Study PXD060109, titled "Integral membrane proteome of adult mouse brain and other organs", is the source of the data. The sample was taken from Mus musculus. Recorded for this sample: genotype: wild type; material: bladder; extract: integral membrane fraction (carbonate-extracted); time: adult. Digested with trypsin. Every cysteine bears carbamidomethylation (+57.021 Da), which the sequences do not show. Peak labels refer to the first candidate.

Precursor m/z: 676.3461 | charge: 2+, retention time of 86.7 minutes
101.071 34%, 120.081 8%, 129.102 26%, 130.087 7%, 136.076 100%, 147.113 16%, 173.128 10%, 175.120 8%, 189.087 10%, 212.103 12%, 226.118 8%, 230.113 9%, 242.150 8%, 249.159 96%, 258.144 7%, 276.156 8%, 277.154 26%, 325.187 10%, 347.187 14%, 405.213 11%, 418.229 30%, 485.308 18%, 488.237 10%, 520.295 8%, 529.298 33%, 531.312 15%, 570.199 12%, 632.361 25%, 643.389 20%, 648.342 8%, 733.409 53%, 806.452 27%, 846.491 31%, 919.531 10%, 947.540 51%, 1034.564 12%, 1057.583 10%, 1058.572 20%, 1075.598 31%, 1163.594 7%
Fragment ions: Y immonium (136.076) | Q immonium (101.071) | y(6)+ (806.452) | y(5)+ (643.389) | y(8)+ (1034.564) | YLQ internal (405.213) | y(7)+ (919.531) | b(2)+ (189.087) | y(1)+ (175.120) | y(9)+ (1163.594)
Peptide: TSEDLYLQLNR
Estimated probability: 99%
Could also be: none
Modifications: none
Chemical formula: C58H94N16O21
Monoisotopic mass: 1350.6779 Da
Protein match: Motile sperm domain-containing protein 2 (Mospd2, Q9CWP6)
Protein positions: 466-476
Order taken from the database: T1-S2, L7-N10